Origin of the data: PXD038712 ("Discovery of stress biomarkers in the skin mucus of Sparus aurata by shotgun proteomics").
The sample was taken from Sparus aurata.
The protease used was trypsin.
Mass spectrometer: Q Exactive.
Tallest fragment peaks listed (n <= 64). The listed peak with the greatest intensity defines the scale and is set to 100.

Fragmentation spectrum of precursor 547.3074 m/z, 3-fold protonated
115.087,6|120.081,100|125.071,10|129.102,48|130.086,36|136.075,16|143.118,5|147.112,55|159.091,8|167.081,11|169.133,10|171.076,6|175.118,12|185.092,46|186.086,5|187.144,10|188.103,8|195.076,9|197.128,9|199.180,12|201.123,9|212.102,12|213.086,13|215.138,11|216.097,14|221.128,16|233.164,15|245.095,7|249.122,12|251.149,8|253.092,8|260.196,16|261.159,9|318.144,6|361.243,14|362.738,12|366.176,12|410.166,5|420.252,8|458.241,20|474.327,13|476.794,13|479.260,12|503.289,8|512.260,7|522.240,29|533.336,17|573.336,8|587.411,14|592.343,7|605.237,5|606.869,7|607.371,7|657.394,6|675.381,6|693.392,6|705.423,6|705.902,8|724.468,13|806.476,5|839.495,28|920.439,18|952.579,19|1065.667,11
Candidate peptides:
#1 DPNTFLIDHLLTLK	0.99
Theoretical neutral mass: 1638.8981 Da; Mass error: +1.4 ppm; Explained intensity: 73%; Cleavages seen: 12 of 13; From protein: Eukaryotic translation initiation factor 3 subunit M (EIF3M, A0A671VKU3); Stretches of unproven order: D1-P2
Interpreted peaks:
115.087,6 "unknown"|120.081,100 "imm. F"|125.071,10 "unknown"|129.102,48 "y1-H2O"|130.086,36 "y1-NH3"|136.075,16 "unknown"|143.118,5 "unknown"|147.112,55 "y1"|159.091,8 "unknown"|167.081,11 "unknown"|169.133,10 "unknown"|171.076,6 "unknown"|175.118,12 "unknown"|185.092,46 "a2"|186.086,5 "unknown"|187.144,10 "internal LT-CO"|188.103,8 "internal NT-CO"|195.076,9 "b2-H2O"|197.128,9 "internal LT-H2O"|199.180,12 "unknown"|201.123,9 "unknown"|212.102,12 "internal PN"|213.086,13 "b2"|215.138,11 "internal LT"|216.097,14 "internal NT"|221.128,16 "internal TF-CO"|233.164,15 "internal FL-CO"|245.095,7 "unknown"|249.122,12 "internal TF"|251.149,8 "internal HL"|253.092,8 "internal DH"|260.196,16 "y2"|261.159,9 "internal FL"|318.144,6 "unknown"|361.243,14 "y3"|362.738,12 "y6++"|366.176,12 "internal IDH"|410.166,5 "b4-H2O"|420.252,8 "y7++"|458.241,20 "unknown"|474.327,13 "y4"|476.794,13 "y8++"|479.260,12 "internal LIDH"|503.289,8 "unknown"|512.260,7 "unknown"|522.240,29 "unknown"|533.336,17 "y9++"|573.336,8 "unknown"|587.411,14 "y5"|592.343,7 "unknown"|605.237,5 "unknown"|606.869,7 "y10++"|607.371,7 "y10++ isotope"|657.394,6 "y11++"|675.381,6 "unknown"|693.392,6 "unknown"|705.423,6 "unknown"|705.902,8 "y12-NH3++"|724.468,13 "y6"|806.476,5 "unknown"|839.495,28 "y7"|920.439,18 "unknown"|952.579,19 "y8"|1065.667,11 "y9"